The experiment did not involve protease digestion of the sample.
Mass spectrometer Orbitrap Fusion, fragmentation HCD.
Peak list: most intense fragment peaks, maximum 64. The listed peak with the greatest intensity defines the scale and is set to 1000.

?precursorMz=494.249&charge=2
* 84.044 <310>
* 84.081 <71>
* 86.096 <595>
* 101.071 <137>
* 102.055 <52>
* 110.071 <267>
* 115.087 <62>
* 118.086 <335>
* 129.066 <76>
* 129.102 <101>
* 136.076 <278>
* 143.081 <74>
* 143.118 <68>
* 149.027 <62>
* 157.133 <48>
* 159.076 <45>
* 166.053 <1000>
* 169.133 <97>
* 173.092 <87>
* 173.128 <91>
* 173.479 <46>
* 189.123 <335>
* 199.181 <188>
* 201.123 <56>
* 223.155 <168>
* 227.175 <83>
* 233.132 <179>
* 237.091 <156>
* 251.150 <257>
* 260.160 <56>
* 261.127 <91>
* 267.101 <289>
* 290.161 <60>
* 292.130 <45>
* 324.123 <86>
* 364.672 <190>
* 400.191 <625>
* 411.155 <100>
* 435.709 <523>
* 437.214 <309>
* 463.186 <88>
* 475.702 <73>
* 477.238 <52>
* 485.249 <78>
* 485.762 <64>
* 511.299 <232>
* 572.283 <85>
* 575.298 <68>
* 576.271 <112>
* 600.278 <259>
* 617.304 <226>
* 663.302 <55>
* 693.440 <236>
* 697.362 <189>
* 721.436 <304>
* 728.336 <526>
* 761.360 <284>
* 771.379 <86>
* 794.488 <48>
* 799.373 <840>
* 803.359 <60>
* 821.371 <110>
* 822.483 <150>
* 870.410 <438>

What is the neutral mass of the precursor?
With 1.00728 as the proton mass, (m/z − 1.00728) × 2 = 986.483 Da.

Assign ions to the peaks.
  118.086 y1 +V
  189.123 y2 +A
  260.160 y3 +A
  251.150 b2 +HL
  437.214 b4 +GE
  600.278 b5 +Y
  728.336 b6 +Q
  364.672 b6^2
  799.373 b7 +A
  400.191 b7^2
  870.410 b8 +A
  435.709 b8^2
  663.302 y6-17
  290.161 b3-18
  223.155 a2
  572.283 a5
  771.379 a7
  115.087 internal-AA-28
  143.081 internal-AA
  292.130 internal-YQ
  84.044 imm(E-18)
  86.096 imm(L/I)
  101.071 imm(Q)
  102.055 imm(E)
  110.071 imm(H)
  136.076 imm(Y)

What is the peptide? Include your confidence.
1. HLGEYQAAV (very high)

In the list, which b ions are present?
b2, b4, b5, b6, b7 and b8.

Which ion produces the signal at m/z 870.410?
The ion b8 gives the peak at m/z 870.410; it corresponds to the first 8 residues (HLGEYQAA), charge 1+.

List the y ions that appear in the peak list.
y1, y2 and y3.

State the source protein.
Clathrin heavy chain 2 (CLTCL1, P53675), residues 1233 to 1241 (not unique: other genes encoding it, 1).